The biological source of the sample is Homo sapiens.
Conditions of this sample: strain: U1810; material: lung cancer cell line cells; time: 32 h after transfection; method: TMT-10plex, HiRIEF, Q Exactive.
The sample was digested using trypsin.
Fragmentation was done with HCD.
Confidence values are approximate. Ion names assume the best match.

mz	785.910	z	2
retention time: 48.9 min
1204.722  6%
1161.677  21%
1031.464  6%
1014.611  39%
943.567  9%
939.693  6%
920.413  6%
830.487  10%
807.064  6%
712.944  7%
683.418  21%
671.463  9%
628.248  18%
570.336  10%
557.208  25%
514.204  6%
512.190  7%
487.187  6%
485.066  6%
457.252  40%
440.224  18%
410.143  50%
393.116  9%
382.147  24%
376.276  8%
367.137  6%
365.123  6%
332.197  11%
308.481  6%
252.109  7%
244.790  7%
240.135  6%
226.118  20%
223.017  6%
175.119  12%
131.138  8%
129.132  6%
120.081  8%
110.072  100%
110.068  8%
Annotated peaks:
Imm-H	110.072
Imm-F	120.081
y(1)+	175.119
int(PQ)	226.118
int(NH)	252.109
int(FAI)	332.197
a(3)+	382.147
b(3)-NH3+	393.116
b(3)+	410.143
y(4)-NH3+	440.224
y(4)+	457.252
b(4)+	557.208
y(5)+	570.336
b(5)+	628.248
y(6)+	683.418
y(7)+	830.487
y(8)+	943.567
y(9)+	1014.611
y(10)+	1161.677
First choice: [+43.0058]-DNHFAIFIIPQGR [very strong]
Elemental formula: C72H107N21O19; Matched intensity: 77%; Bond coverage: 8 of 12; Protein: eEF1A lysine and N-terminal methyltransferase (METTL13, Q8N6R0); Organism: Homo sapiens; Precursor neutral mass: 1569.805 Da